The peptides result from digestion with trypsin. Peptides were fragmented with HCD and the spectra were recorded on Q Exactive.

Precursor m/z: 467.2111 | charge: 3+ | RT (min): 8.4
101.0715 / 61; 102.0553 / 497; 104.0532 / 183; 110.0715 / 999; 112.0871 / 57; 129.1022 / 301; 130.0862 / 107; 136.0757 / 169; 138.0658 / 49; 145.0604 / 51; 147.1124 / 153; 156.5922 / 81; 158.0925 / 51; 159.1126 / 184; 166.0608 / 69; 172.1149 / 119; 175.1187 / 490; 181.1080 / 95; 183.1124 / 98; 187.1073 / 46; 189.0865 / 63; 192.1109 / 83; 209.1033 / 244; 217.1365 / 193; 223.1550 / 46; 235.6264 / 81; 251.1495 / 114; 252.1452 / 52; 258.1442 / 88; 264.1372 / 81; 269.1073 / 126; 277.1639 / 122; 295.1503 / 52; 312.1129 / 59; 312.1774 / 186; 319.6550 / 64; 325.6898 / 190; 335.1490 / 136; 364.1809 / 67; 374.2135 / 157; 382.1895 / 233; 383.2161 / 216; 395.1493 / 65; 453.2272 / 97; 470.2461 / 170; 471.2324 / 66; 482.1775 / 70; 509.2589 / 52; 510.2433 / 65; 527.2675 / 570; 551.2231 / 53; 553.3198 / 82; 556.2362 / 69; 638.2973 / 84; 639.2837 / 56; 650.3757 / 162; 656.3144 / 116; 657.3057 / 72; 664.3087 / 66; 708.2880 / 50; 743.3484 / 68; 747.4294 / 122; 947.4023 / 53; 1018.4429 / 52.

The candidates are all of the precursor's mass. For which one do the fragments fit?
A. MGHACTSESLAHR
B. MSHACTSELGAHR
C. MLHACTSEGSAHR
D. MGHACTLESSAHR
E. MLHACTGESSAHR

C = MLHACTSEGSAHR. The counts of b and y ions that match are 5 for A, 7 for B, 16 for C, 7 for D and 13 for E.

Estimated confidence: near certain, 99%
Marked peaks: 110.0715 [imm(H)], 527.2675 [y5], 102.0553 [imm(E)], 175.1187 [y1], 209.1033 [internal HA], 382.1895 [b3], 383.2161 [y3], 217.1365 [a2], 312.1774 [y2], 104.0532 [imm(M)], 470.2461 [y4], 656.3144 [y6], 251.1495 [internal LH], 453.2272 [b4], 181.1080 [internal HA-CO], 638.2973 [y6-H2O], 192.1109 [y3++], 264.1372 [y5++], 156.5922 [y2++], 235.6264 [y4++], 556.2362 [b5], 743.3484 [y7], 364.1809 [b3-H2O], 510.2433 [y5-NH3], 319.6550 [y6-H2O++], 189.0865 [internal TS], 312.1129 [internal HAC], 112.0871 [imm(R-NH3)], 947.4023 [y9], 1018.4429 [y10], 509.2589 [y5-H2O], 295.1503 [y2-NH3], 158.0925 [y1-NH3], 145.0604 [internal GS], 223.1550 [internal LH-CO]